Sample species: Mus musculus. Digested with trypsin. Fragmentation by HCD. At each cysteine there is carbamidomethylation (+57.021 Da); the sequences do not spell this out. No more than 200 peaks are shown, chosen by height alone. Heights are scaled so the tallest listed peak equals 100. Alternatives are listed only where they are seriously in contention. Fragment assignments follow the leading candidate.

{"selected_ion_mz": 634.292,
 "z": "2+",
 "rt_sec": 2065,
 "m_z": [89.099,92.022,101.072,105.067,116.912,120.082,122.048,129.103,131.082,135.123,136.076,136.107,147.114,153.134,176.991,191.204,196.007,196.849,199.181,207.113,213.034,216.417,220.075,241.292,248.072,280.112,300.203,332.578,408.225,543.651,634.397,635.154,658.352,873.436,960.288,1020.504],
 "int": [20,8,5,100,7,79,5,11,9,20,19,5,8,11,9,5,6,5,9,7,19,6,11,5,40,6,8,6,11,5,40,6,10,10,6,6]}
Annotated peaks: 153.134 -> y1 +K[+6.0201] | 300.203 -> y2 +F | 658.352 -> y5 +TQE | 873.436 -> y7 +SQ | 1020.504 -> y8 +F | 248.072 -> b2 +SC | 135.123 -> y1-H2O | 136.107 -> y1-NH3 | 220.075 -> a2 | 101.072 -> imm(Q) | 120.082 -> imm(F)
Potential peptides:
1. SCFSQTQEFK[+6.0201]	secure
Bond coverage: 5 of 9
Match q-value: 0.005
Observed mass: 1266.569 Da